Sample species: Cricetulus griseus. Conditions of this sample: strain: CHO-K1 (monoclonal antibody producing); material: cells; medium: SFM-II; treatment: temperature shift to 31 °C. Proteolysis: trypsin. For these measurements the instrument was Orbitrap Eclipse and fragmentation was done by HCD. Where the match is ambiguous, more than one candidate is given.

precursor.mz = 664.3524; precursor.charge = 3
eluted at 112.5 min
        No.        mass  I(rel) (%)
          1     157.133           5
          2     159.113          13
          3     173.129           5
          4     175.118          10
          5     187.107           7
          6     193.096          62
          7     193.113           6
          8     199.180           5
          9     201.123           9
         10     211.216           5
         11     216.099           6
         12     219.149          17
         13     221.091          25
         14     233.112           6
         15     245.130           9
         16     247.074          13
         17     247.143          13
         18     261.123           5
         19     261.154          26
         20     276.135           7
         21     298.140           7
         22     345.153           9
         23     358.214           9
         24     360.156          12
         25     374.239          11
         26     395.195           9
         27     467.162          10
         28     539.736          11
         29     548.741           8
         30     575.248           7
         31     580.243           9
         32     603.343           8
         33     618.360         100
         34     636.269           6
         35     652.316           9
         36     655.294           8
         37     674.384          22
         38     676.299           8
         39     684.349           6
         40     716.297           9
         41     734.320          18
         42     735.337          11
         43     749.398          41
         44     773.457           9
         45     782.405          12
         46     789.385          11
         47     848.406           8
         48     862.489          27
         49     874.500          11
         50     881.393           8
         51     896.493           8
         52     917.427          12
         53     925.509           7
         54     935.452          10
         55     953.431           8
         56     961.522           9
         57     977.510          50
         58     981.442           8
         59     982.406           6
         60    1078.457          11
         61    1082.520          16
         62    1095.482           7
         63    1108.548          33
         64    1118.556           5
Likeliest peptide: KMDDSVLQLSTVASELVR (confidence 90%)
Calculated monoisotopic mass: 1990.0405 Da
Bond coverage: 9 of 17
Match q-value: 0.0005
Protein: Sorting nexin (Snx33, G3H0E5)
Residues: 387-404
Species: Cricetulus griseus
Observed mass: 1990.035 Da
Order not fixed by the main ion series: K1-V6, S14-V17
Explained peaks:
674.38	y6
917.43	b8
874.50	y8
789.39	b7
175.12	y1
961.52	y9
395.20	b7²⁺
773.46	y7
676.30	b6
603.34	y5
Probably co-isolated: GYMDLMPFINK (2+), giving b2 221.09, y2 261.15, y3 374.24, b4 467.16, b5 580.24, y5 618.36, y6 749.40, y7 862.49, y8 977.51, y9 1108.55